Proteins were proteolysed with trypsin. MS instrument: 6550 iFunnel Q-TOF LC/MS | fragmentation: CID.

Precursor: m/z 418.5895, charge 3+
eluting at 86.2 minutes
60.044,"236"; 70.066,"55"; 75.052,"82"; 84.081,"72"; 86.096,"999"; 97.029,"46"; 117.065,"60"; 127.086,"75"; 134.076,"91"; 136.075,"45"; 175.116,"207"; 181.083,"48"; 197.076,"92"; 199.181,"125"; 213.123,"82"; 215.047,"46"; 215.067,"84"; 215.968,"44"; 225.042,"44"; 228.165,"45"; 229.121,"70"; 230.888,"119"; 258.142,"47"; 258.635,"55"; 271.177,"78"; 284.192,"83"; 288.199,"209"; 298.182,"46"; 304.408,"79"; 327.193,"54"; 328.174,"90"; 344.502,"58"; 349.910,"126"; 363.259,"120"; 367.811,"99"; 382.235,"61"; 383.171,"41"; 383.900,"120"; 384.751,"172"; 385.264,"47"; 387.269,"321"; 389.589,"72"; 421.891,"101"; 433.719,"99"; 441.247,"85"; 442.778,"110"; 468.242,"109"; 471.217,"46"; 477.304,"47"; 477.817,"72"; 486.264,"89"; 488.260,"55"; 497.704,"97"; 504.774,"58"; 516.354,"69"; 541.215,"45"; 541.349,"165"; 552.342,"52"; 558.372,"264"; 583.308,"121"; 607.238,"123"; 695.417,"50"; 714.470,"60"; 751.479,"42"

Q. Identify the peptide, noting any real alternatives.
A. SGIIDPLK[Carbamyl]VIR, probability 90%

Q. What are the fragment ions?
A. 175.116 (y(1)), 288.199 (y(2)), 387.269 (y(3)), 558.372 (y(4)), 384.751 (y(6)^2), 258.142 (b(3)), 486.264 (b(5)), 583.308 (b(6)), 271.177 (y(2)-NH3), 541.349 (y(4)-NH3), 751.479 (y(6)-NH3), 468.242 (b(5)-H2O), 60.044 (a(1)), 117.065 (a(2)), 284.192 (int(GII)), 70.066 (imm(P)), 86.096 (imm(L/I))

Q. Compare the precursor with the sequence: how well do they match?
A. Expected m/z 418.5907; deviation -2.9 ppm.

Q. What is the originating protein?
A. Chaperonin CPN60-2 (L484_015157, W9SB24, Morus notabilis), residues 523 to 533.